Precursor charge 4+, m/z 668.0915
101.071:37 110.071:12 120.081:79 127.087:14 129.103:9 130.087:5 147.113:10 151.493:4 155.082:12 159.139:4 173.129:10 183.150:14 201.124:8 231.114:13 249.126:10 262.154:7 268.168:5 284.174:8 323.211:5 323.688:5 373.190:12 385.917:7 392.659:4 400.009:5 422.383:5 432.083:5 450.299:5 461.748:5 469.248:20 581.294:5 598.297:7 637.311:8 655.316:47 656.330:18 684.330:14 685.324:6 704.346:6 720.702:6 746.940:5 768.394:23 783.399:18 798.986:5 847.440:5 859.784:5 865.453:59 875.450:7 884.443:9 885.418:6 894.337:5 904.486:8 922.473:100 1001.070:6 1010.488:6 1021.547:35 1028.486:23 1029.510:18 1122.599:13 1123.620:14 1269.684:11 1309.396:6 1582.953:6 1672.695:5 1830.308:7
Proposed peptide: [Acetyl]-YRGQHVTGSPFQFTVGPLGEGGAHK [secure]
Elemental formula: C120H177N35O35
Monoisotopic mass: 2668.3146 Da
Mass error: +8.3 ppm
Intensity explained: 77%
From protein: Filamin-B (FLNB, O75369)
Location: 2171-2195
Measured neutral mass: 2668.337 Da
Annotation: y1 (147.113) | y2 (284.174) | y5 (469.248) | y6 (598.297) | y7 (655.316) | y8 (768.394) | y9 (865.453) | y10 (922.473) | y10^2+ (461.748) | y11 (1021.547) | y12 (1122.599) | y13 (1269.684) | b5 (684.330) | b6 (783.399) | b7 (884.443) | b9 (1028.486) | y1-H2O (129.103) | y1-NH3 (130.087) | y7-H2O (637.311) | y9-H2O (847.440) | b9-H2O (1010.488) | a5 (656.330) | internal-GP-CO (127.087) | internal-GP (155.082) | internal-VT-CO (173.129) | internal-VT (201.124) | internal-FT-H2O (231.114) | internal-FT (249.126) | internal-GPL (268.168) | internal-PFQ (373.190) | Q immonium (101.071) | H immonium (110.071) | F immonium (120.081)

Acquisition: This sample is of Homo sapiens origin. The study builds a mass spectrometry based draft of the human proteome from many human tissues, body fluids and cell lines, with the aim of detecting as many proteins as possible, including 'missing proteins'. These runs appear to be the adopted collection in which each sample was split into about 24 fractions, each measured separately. For digestion, trypsin was used. Fragmentation mode: HCD.